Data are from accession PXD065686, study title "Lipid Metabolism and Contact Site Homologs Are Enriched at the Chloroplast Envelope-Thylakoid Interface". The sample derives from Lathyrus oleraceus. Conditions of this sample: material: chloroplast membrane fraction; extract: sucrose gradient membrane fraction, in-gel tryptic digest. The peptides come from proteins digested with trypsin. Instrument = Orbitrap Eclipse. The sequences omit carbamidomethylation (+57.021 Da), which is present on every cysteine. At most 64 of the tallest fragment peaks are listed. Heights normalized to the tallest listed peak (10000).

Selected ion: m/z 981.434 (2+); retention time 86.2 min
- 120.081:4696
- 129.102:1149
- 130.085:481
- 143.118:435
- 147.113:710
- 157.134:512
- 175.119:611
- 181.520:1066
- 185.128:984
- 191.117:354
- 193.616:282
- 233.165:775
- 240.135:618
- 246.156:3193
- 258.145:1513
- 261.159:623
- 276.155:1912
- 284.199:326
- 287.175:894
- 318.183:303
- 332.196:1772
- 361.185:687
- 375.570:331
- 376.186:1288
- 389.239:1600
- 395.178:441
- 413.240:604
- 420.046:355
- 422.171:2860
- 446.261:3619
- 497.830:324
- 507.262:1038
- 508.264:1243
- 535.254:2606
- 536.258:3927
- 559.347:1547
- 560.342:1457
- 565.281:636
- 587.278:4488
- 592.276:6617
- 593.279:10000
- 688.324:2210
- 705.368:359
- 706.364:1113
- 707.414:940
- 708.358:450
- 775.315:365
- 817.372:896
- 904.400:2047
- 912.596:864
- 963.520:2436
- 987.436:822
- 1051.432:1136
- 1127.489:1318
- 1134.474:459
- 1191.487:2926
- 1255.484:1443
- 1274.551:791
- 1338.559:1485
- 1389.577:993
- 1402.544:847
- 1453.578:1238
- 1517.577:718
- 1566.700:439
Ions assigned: 175.12 y1 +R, 246.16 y2 +A, 361.19 y3 +D, 587.28 y5 +PE, 688.32 y6 +T, 817.37 y7 +E, 904.40 y8 +S, 1051.43 y9 +M[Oxidation], 1255.48 y11 +GM[Oxidation], 1402.54 y12 +F, 1517.58 y13 +D, 185.13 b2 +LA, 332.20 b3 +F, 1274.55 b11, 987.44 y9-CH4SO, 1134.47 y10-CH4SO, 1191.49 y11-CH4SO, 1338.56 y12-CH4SO, 1453.58 y13-CH4SO, 1127.49 b10-H2O, 157.13 a2, 376.19 FLD internal, 120.08 F immonium
Leading candidate: LAFLDFGM[Oxidation]M[Oxidation]SETPEDAR
Confidence: 0.99
Modified residues: oxidation on M8 and oxidation on M9; Calculated monoisotopic mass: 1960.8547 Da; Cleavages seen: 13 of 16; Precursor neutral mass: 1960.853 Da